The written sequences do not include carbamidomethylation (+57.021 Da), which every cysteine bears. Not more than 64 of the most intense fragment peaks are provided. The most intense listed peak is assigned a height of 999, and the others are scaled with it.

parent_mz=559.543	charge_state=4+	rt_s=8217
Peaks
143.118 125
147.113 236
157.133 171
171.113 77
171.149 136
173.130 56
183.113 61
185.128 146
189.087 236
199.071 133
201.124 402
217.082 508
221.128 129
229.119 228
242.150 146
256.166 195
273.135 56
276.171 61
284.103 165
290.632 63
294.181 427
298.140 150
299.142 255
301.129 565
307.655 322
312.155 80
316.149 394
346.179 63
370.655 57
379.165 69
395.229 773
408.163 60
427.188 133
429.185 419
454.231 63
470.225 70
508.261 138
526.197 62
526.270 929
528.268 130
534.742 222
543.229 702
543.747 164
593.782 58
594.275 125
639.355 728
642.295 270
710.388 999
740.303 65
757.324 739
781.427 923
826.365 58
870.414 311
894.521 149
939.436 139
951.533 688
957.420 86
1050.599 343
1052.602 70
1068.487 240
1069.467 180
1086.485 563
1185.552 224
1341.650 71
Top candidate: YHQNVDLSEVVGLAALMTFK
Assignment confidence: 99%
Calculated mass: 2234.1405 Da | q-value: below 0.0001 | Order not fixed by the main ion series: Y1-H2, S8-E9
Fragment assignments: int GL-CO (143.118), y_1 (147.113), int LA-CO (157.133), int GL (171.113), int LS-CO (173.130), int LS-H2O (183.113), int LA (185.128), int SE-CO (189.087), int SE-H2O (199.071), int LS (201.124), int SE (217.082), int DL (229.119), int GLA (242.150), int VVG (256.166), a_2 (273.135), y_2-H2O (276.171), y_2 (294.181), int DLS-H2O (298.140), b_2 (301.129), int DLS (316.149), int LMT (346.179), b_6-NH3^2 (370.655), b_6^2 (379.165), y_3 (395.229), b_3 (429.185), b_8-H2O^2 (470.225), y_4-H2O (508.261), b_4-NH3 (526.197), y_4 (526.270), b_9-H2O^2 (534.742), b_4 (543.229), b_9^2 (543.747), y_5 (639.355), b_5 (642.295), y_6 (710.388), b_6-NH3 (740.303), b_6 (757.324), y_7 (781.427), b_7 (870.414), y_8 (894.521), b_8-H2O (939.436), y_9 (951.533), y_10 (1050.599), b_9-H2O (1068.487), b_9-NH3 (1069.467), b_9 (1086.485), b_10 (1185.552), b_12 (1341.650)

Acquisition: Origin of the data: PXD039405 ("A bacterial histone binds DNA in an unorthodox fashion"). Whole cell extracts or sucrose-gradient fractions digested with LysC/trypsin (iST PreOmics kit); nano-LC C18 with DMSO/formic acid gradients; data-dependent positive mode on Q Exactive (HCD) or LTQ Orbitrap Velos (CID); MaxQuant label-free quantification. Experimental condition: organism: Bdellovibrio bacteriovorus; material: cells; extract: whole cell extract; method: Q Exactive, HCD, 120 min gradient. The digest was prepared with trypsin. Ions fragmented via HCD.